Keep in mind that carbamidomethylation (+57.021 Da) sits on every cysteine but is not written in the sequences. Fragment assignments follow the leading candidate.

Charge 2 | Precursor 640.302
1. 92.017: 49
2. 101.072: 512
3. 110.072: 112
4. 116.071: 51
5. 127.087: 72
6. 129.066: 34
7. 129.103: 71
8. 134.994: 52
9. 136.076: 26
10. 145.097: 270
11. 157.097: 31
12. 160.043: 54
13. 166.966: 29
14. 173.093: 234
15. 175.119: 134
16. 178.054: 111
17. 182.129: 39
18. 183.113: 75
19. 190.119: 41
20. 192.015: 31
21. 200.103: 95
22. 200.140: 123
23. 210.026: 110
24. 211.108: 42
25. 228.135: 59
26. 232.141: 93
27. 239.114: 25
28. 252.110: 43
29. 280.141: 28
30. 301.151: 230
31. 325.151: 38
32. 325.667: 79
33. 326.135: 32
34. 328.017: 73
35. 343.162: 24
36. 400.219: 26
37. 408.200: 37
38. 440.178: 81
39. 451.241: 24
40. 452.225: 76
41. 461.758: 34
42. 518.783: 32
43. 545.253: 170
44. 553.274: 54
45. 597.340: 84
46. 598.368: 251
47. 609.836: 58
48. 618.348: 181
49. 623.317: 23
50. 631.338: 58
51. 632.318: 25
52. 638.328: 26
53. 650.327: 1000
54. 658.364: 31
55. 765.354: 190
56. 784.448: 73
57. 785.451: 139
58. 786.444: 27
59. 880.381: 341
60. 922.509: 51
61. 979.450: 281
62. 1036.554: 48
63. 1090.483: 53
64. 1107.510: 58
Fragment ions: immonium Q 101.072, immonium Y 136.076, a2 145.097, b2 173.093, y1 175.119, int. AQ 200.103, int. QV-CO 200.140, int. QV 228.135, y2 232.141, b3 301.151, y6^2 325.667, int. QVD 343.162, b4 400.219, y4 452.225, y10-H2O^2 545.253, y5 553.274, y6-H2O 632.318, y6 650.327, y7 765.354, y8 880.381, y9 979.450, y10-NH3 1090.483, y10 1107.510
Candidate: TAQVDDPTGYGR (confidence 99%)
Elemental formula: C53H82N16O21 | Matched intensity: 62% | Backbone bonds with an ion: 9 of 11 | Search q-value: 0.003 | Organism: Candidatus Nitrospira | Precursor neutral mass: 1278.589 Da | Specificity: one end was not made by the enzyme | Stretches of unproven order: T1-A2, G9-Y10

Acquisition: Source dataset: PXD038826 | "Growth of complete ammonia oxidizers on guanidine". The sample analysed here came from Candidatus Nitrospira inopinata. For digestion, trypsin was used. Measured on Q Exactive HF (HCD).